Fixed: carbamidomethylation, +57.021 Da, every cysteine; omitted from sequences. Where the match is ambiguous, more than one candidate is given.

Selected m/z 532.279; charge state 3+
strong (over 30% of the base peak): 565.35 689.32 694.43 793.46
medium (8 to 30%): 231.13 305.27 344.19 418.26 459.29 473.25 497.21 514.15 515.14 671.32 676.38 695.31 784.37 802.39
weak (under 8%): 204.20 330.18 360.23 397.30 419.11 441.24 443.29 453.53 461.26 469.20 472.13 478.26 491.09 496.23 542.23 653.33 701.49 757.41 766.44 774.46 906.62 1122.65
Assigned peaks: 204.20 [y2]; 231.13 [b2]; 305.27 [y3]; 344.19 [b3]; 397.30 [y7 2+]; 418.26 [y4]; 419.11 [y4 13C]; 473.25 [b4]; 565.35 [y5]; 671.32 [b6-H2O]; 676.38 [y6-H2O]; 689.32 [b6]; 694.43 [y6]; 695.31 [y6 13C]; 784.37 [b7-H2O]; 793.46 [y7]; 802.39 [b7]; 906.62 [y8]; 1122.65 [y10]
Ranking:
#1 TEIETDLVEFLTGK [99%]
Chemical formula: C71H115N15O26
Calculated mass: 1593.8138 Da
Matched intensity: 74%
Backbone bonds with an ion: 10 of 13
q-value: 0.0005
Precursor neutral mass: 1593.815 Da
Residues the ladder does not order: T1-E2, T5-D6, G13-K14

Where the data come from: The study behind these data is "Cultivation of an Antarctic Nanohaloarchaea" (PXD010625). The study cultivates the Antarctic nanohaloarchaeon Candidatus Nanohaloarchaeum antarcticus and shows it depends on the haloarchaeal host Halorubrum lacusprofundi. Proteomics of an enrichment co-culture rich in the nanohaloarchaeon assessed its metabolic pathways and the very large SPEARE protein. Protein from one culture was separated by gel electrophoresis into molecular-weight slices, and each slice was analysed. Recorded for this sample: run type: fraction series; organism: Candidatus Nanohaloarchaeum antarcticus with Halorubrum lacusprofundi (enrichment co-culture); material: cells (whole cell protein extract); extract: SDS-PAGE gel slice, in-gel trypsin digest; fraction: gel slice 175-315 kDa. The proteins were cleaved with trypsin. Instrument for these spectra: Orbitrap Fusion Lumos. Low-resolution MS/MS; allow 0.5 m/z on fragment masses.